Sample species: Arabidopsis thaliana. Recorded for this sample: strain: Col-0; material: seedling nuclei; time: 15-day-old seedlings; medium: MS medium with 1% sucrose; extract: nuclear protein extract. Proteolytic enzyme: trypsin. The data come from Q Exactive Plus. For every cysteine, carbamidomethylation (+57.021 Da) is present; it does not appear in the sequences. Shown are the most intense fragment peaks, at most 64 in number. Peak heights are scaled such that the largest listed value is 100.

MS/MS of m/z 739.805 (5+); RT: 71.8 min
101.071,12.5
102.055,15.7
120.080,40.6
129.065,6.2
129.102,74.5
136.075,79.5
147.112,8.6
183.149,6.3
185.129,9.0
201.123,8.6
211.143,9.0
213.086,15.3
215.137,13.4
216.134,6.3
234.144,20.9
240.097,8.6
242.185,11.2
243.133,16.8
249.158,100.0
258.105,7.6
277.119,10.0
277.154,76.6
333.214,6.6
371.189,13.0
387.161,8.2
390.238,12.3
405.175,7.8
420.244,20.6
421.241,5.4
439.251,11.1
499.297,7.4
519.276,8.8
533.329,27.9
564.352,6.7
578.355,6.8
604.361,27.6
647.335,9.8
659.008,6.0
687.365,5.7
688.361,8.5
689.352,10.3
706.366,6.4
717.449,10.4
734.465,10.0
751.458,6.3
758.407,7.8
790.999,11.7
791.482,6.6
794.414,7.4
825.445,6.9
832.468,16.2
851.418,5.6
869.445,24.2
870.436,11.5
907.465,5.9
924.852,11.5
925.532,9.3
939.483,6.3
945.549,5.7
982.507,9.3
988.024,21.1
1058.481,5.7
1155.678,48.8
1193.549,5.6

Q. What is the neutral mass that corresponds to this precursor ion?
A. 3693.989 Da, found by subtracting 1.00728 from the m/z and multiplying the difference by 5.

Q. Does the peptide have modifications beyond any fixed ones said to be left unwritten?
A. None.

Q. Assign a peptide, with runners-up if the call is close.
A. IYIEQFEPDVSKHDVDAQIALKPLIDLALSVSK (confidence 0.99)

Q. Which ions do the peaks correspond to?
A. imm(Q) at 101.071, imm(E) at 102.055, imm(F) at 120.080, y1-H2O at 129.102, imm(Y) at 136.075, y1 at 147.112, PL-CO internal at 183.149, IA internal at 185.129, LS internal at 201.123, PL internal at 211.143, PD internal at 213.086, IE-CO internal at 215.137, y2-H2O at 216.134, y2 at 234.144, LK internal at 242.185, IE internal at 243.133, a2 at 249.158, FE internal at 277.119, b2 at 277.154, y3 at 333.214, IEQ internal at 371.189, b3 at 390.238, EQF internal at 405.175, y4 at 420.244, PLID internal at 439.251, b4 at 519.276, y5 at 533.329, y11++ at 578.355, y6 at 604.361, b5 at 647.335, y7 at 717.449, y14++ at 734.465, y15++ at 790.999, b6 at 794.414, y8 at 832.468, b14++ at 851.418, y26+++ at 924.852, y9 at 945.549, y11 at 1155.678

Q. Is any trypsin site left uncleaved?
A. 1; cleavage was missed after K12.